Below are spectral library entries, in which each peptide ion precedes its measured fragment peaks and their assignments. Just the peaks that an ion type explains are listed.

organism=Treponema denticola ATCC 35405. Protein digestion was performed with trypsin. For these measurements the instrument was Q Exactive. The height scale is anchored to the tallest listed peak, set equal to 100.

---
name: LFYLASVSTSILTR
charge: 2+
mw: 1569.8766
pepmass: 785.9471
mass_to_charge: [120.081, 131.081, 136.076, 157.134, 159.077, 173.128, 175.119, 185.128, 187.144, 197.128, 199.181, 201.123, 215.139, 227.175, 233.165, 249.160, 261.159, 276.166, 277.154, 283.144, 311.139, 348.192, 372.228, 389.250, 424.222, 589.367, 690.416, 777.447, 876.514, 963.547, 1016.581, 1034.583, 1147.668, 1310.731]
rel_int: [92, 5, 100, 7, 5, 7, 30, 13, 6, 5, 6, 9, 7, 6, 71, 29, 84, 7, 21, 16, 17, 10, 5, 6, 29, 9, 10, 45, 19, 55, 7, 61, 25, 13]
ion: ["imm. F", "int. AS-CO", "imm. Y", "int. LA-CO", "int. AS", "int. SI-CO", "y1", "int. LA", "int. LT-CO", "int. LT-H2O", "int. IL-CO", "int. SI", "int. LT", "int. IL", "a2", "int. YL-CO", "b2", "y2", "int. YL", "int. FY-CO", "int. FY", "int. YLA", "y3-NH3", "y3", "b3", "y5", "y6", "y7", "y8", "y9", "y10-H2O", "y10", "y11", "y12"]
Probability: 99%

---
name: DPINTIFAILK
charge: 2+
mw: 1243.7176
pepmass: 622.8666
mass_to_charge: [120.081, 129.102, 130.086, 147.113, 185.092, 213.087, 242.186, 260.196, 308.160, 311.171, 325.189, 326.170, 329.182, 332.197, 362.204, 444.318, 476.248, 591.385, 919.552]
rel_int: [100, 82, 42, 61, 77, 90, 9, 48, 14, 12, 9, 12, 14, 32, 10, 11, 8, 34, 15]
ion: ["imm. F", "y1-H2O", "y1-NH3", "y1", "a2", "b2", "y2-H2O", "y2", "b3-H2O", "int. INT-H2O", "int. PIN", "b3", "int. INT", "int. IFA", "int. TIF", "y4", "int. NTIF", "y5", "y8"]
Probability: 99%

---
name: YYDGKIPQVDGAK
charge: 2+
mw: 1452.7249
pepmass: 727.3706
mass_to_charge: [129.102, 130.086, 136.076, 147.113, 186.124, 198.124, 218.150, 226.118, 275.171, 279.099, 299.139, 299.209, 301.151, 325.187, 327.133, 336.119, 343.160, 390.198, 414.232, 440.213, 442.162, 464.212, 489.266, 497.238, 499.183, 568.273, 600.300, 609.267, 617.322, 627.279, 696.369, 712.369, 714.378, 722.350, 740.363, 827.464, 1012.582, 1127.600]
rel_int: [58, 12, 100, 16, 14, 3, 4, 21, 20, 3, 45, 3, 11, 9, 7, 4, 2, 14, 7, 15, 5, 3, 11, 2, 2, 5, 3, 2, 3, 4, 7, 3, 73, 5, 10, 13, 5, 6]
ion: ["y1-H2O", "y1-NH3", "imm. Y", "y1", "int. GK", "int. PQ-CO", "y2", "int. PQ", "y3", "int. YD", "a2", "int. GKI", "int. DGK", "int. PQV", "b2", "int. YDG", "int. QVD", "y4", "y8^2", "int. PQVD", "b3", "int. YDGK", "y5", "int. PQVDG", "b4", "int. PQVDGA", "y6-NH3", "b5-H2O", "y6", "b5", "y7-H2O", "a6", "y7", "b6-H2O", "b6", "y8", "y10", "y11"]
Probability: 99%

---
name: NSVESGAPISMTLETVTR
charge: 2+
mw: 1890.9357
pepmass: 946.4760
mass_to_charge: [159.113, 174.087, 175.119, 183.149, 184.072, 187.108, 201.123, 202.082, 211.144, 216.098, 226.119, 229.118, 276.167, 283.140, 284.121, 298.175, 301.150, 316.150, 345.139, 375.236, 430.193, 476.283, 605.327, 627.274, 645.284, 718.412, 819.458, 950.499, 1037.534, 1150.617, 1229.655, 1247.666, 1318.699, 1375.726, 1462.755, 1573.794, 1591.802]
rel_int: [5, 10, 16, 12, 8, 4, 4, 27, 5, 4, 4, 7, 7, 21, 6, 5, 24, 5, 3, 4, 4, 16, 5, 3, 4, 5, 9, 7, 22, 4, 5, 100, 9, 18, 24, 3, 16]
ion: ["int. SV-CO", "a2", "y1", "int. PI-CO", "b2-H2O", "int. SV", "int. IS", "b2", "int. PI", "int. SGA", "int. GAP", "int. VE", "y2", "b3-H2O", "b3-NH3", "int. PIS", "b3", "int. SVE", "int. ESGA", "y3", "b4", "y4", "y5", "b7-H2O", "b7", "y6", "y7", "y8", "y9", "y10", "y11-H2O", "y11", "y12", "y13", "y14", "y15-H2O", "y15"]
Probability: 99%

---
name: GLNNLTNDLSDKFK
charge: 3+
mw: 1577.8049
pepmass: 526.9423
mass_to_charge: [120.081, 129.102, 130.086, 143.118, 147.113, 171.113, 276.170, 294.181, 331.124, 331.162, 342.177, 343.162, 422.277, 478.232, 537.301, 624.336, 737.420, 852.443, 949.461, 966.490, 1067.540]
rel_int: [45, 89, 19, 100, 27, 21, 5, 17, 11, 6, 5, 5, 18, 8, 8, 26, 11, 11, 5, 10, 14]
ion: ["imm. F", "y1-H2O", "y1-NH3", "a2", "y1", "b2", "y2-H2O", "y2", "int. TND", "int. SDK", "int. LNN", "int. NDL", "y3", "int. SDKF", "y4", "y5", "y6", "y7", "y8-NH3", "y8", "y9"]
Probability: 99%

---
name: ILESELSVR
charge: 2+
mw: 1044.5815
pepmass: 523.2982
mass_to_charge: [158.092, 159.113, 169.097, 175.119, 187.107, 199.071, 199.181, 215.139, 217.082, 225.123, 227.175, 243.134, 257.161, 274.187, 328.113, 330.165, 344.191, 346.124, 361.218, 474.305, 603.344, 690.378, 801.415, 819.420, 932.501]
rel_int: [15, 4, 6, 68, 8, 7, 92, 43, 10, 9, 28, 16, 7, 11, 9, 8, 6, 8, 17, 32, 9, 67, 26, 100, 38]
ion: ["y1-NH3", "int. SV-CO", "int. SV-H2O", "y1", "int. SV", "int. ES-H2O", "a2", "int. LE-CO", "int. ES", "int. LE-H2O", "b2", "int. LE", "y2-NH3", "y2", "int. ESE-H2O", "int. LES", "y3-NH3", "int. ESE", "y3", "y4", "y5", "y6", "y7-H2O", "y7", "y8"]
Probability: 99%